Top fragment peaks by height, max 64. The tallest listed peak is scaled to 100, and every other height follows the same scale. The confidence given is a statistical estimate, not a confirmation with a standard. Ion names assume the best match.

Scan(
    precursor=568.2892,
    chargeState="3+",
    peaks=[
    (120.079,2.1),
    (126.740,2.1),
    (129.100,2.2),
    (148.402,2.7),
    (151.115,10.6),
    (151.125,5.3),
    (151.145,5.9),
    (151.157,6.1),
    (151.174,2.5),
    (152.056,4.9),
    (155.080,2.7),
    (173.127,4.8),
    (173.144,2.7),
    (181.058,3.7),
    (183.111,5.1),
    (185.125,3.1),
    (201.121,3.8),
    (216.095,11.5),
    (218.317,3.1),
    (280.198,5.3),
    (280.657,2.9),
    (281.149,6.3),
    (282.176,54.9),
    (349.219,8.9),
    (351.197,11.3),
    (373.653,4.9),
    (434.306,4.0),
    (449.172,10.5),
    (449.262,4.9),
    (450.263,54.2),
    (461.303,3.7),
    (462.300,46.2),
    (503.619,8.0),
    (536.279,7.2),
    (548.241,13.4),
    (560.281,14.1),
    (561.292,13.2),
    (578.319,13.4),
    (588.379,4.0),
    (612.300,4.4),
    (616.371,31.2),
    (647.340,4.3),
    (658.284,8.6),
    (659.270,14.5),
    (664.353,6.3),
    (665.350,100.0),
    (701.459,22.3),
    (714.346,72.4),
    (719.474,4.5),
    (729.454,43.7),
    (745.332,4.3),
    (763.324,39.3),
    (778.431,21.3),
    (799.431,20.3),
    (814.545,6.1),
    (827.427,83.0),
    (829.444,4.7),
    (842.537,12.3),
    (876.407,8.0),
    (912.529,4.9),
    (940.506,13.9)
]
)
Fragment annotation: 185.13: y1, 282.18: y2, 449.17: y3, 548.24: y4, 763.32: y6, 876.41: y7, 280.20: b2, 560.28: b4, 714.35: b6, 827.43: b7, 940.51: b8, 578.32: b10++, 351.20: y3-H3PO4, 450.26: y4-H3PO4, 658.28: y5-H2O, 659.27: y5-NH3, 665.35: y6-H3PO4, 745.33: y6-H2O, 373.65: y6-NH3++, 778.43: y7-H3PO4, 349.22: b3-H3PO4, 462.30: b4-H3PO4, 616.37: b6-H3PO4, 729.45: b7-H3PO4, 842.54: b8-H3PO4, 799.43: a7, 912.53: a8, 155.08: int(PG), 173.13: int(LS-CO), 183.11: int(LS-H2O), 201.12: int(LS), 216.10: int(SQ)
Ranking:
- R[Label:13C(6)15N(4)]LS[Phospho]LPGLLSQVS[Phospho]PR[Label:13C(6)15N(4)] (confidence 99%)
Formula: C55[13C]12H121N13[15N]8O25P2 | Calculated mass: 1701.8483 Da | Mass error: -1.5 ppm | Bonds covered: 9 of 13 | Organism: Homo sapiens | Observed mass: 1701.846 Da | Order taken from the database: R1-L2, S3-L4, P5-G6, S9-Q10

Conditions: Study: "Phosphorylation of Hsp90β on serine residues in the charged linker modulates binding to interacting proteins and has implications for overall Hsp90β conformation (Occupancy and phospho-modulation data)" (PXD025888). Taxon: Homo sapiens. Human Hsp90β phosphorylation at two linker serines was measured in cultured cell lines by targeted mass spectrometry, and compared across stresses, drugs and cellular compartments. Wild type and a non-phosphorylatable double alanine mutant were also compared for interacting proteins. The instrument in this experiment was Orbitrap Fusion.